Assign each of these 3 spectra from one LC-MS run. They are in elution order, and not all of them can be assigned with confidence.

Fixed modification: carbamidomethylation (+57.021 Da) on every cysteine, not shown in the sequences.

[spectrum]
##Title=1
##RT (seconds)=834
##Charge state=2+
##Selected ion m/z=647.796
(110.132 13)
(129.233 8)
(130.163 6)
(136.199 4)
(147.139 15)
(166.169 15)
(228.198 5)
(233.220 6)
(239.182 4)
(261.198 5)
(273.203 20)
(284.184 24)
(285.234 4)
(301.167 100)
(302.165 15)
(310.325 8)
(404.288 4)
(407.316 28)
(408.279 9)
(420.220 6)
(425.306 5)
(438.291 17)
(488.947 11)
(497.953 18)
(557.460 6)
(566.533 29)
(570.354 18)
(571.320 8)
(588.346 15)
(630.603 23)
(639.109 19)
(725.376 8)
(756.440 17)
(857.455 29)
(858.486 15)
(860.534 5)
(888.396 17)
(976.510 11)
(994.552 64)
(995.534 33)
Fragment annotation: none
Peptide call: YHHTGEYPYK 60%

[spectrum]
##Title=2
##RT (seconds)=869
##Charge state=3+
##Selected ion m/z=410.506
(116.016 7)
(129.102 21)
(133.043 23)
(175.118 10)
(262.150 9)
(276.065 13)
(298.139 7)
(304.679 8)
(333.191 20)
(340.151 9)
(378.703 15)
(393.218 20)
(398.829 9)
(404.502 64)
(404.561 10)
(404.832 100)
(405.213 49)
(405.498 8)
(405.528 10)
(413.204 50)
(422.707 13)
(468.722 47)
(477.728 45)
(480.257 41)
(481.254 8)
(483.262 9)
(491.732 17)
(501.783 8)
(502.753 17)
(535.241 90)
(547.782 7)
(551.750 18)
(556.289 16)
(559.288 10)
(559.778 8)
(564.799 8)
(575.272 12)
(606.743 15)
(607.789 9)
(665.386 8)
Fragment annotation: a1 at 133.043 | y1 at 175.118 | y2 at 262.150 | b2 at 276.065 | y5(2+) at 304.679 | y6(2+) at 333.191 | precursor-H2O(3+) at 404.502 | precursor-NH3(3+) at 404.832 | y7(2+) at 413.204 | y8-H2O(2+) at 468.722 | y8(2+) at 477.728 | y4 at 480.257 | y9(2+) at 535.241
Peptide call: CDECGKAFSR 99%
Theoretical neutral mass: 1228.4965 Da; Bond coverage: 8 of 9

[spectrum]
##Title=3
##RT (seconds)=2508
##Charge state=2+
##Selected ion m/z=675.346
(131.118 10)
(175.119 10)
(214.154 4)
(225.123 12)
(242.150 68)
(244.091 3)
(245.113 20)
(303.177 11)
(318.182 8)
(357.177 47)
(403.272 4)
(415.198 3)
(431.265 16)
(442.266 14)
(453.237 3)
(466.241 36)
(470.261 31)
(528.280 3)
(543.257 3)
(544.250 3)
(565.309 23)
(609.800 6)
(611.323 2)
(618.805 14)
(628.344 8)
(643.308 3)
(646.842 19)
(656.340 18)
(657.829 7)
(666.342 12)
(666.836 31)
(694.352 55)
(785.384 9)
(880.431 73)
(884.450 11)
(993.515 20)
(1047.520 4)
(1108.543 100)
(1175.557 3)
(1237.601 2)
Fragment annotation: y1 at 175.119 | a2 at 214.154 | b2-NH3 at 225.123 | b2 at 242.150 | internal QD at 244.091 | y2 at 303.177 | b3 at 357.177 | internal DLW at 415.198 | a4 at 442.266 | b4-NH3 at 453.237 | y3 at 466.241 | b4 at 470.261 | internal LWEV at 528.280 | internal QDLW at 543.257 | y4 at 565.309 | y9-H2O(2+) at 609.800 | y9(2+) at 618.805 | a5 at 628.344 | b5 at 656.340 | precursor-H2O(2+) at 666.342 | precursor-NH3(2+) at 666.836 | y5 at 694.352 | b6 at 785.384 | y6 at 880.431 | b7 at 884.450 | y7 at 993.515 | b8 at 1047.520 | y8 at 1108.543
Peptide call: LQDLWEVYQR 99%
Theoretical neutral mass: 1348.6776 Da; Bond coverage: 9 of 9

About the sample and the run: Conditions of this sample: run type: standard. For these spectra the fragmentation method was HCD. Sample: chemically synthesised peptides.